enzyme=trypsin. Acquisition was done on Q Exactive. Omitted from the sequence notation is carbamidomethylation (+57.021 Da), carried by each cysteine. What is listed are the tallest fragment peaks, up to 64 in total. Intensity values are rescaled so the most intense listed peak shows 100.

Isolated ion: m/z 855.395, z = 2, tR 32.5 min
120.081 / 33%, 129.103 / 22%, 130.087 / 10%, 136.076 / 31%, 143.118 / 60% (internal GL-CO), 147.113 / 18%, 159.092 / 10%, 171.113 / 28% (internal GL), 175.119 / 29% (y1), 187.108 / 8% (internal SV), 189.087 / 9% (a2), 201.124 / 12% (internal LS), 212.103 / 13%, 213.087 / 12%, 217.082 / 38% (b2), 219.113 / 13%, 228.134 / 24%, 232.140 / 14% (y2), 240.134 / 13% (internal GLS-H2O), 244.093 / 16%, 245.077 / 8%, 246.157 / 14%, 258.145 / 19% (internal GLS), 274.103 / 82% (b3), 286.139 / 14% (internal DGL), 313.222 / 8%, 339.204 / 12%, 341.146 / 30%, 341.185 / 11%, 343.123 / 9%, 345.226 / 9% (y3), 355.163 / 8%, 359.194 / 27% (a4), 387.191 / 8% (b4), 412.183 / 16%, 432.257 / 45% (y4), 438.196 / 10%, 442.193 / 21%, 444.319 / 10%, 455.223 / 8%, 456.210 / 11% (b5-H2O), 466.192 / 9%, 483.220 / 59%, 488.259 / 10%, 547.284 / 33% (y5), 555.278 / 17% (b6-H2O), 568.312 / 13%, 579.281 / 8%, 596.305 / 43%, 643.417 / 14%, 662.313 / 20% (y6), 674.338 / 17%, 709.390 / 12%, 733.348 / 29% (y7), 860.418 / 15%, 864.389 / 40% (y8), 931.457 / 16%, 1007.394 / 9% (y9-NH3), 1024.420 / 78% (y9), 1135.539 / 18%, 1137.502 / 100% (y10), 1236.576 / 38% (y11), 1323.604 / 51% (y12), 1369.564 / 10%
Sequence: TDGLSVLCMADDSLGR - 99%
Modified residues: only the fixed ones
Calculated monoisotopic mass: 1708.7760 Da
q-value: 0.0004